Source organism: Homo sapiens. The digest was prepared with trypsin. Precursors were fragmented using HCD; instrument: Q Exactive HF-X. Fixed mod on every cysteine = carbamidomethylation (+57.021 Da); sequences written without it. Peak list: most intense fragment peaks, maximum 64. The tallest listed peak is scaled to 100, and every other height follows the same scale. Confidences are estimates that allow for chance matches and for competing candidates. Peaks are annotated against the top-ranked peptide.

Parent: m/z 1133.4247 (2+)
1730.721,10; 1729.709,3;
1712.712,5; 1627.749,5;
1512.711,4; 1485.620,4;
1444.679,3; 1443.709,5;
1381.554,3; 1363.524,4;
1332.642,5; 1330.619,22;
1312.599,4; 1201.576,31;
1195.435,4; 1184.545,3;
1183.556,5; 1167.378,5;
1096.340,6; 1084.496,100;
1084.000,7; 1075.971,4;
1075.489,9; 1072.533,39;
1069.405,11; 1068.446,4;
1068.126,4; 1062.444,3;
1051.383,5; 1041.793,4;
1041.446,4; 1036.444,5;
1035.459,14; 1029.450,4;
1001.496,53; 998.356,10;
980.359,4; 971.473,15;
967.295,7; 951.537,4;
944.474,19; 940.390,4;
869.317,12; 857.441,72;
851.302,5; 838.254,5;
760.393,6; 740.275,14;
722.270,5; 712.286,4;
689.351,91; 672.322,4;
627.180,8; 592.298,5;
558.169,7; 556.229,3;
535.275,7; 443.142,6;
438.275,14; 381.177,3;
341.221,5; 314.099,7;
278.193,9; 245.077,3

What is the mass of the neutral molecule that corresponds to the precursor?
Evaluating 2 × (m/z − 1.00728) gives 2264.835 Da.

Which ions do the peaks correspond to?
278.193 (y2 +PR(+6.02)); 535.275 (y4 +PC); 592.298 (y5 +G); 689.351 (y6 +P); 760.393 (y7 +A); 857.441 (y8 +P); 944.474 (y9 +S); 1001.496 (y10 +G); 1072.533 (y11 +A); 1201.576 (y12 +E); 1330.619 (y13 +E); 1443.709 (y14 +L); 672.322 (y6-NH3); 1183.556 (y12-H2O); 1184.545 (y12-NH3); 1312.599 (y13-H2O); 1627.749 (y16-H3PO4); 314.099 (b3-H3PO4); 443.142 (b4-H3PO4); 558.169 (b5-H3PO4); 838.254 (b7-H3PO4); 967.295 (b8-H3PO4); 1096.340 (b9-H3PO4); 1167.378 (b10-H3PO4); 245.077 (internal ED)

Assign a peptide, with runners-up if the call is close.
S(+79.97)EDEDS(+79.97)LEEAGSPAPGPCPR(+6.02) [almost certain, 99%]

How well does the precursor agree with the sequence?
Theory gives m/z 1133.4211; the error is then +3.1 ppm.

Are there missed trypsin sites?
No.

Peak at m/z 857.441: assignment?
The peak at m/z 857.441 is y8: the last 8 residues (PAPGPCPR), charge 1+.

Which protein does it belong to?
Kelch domain-containing protein 4 (KLHDC4, Q8TBB5), residues 413 to 432.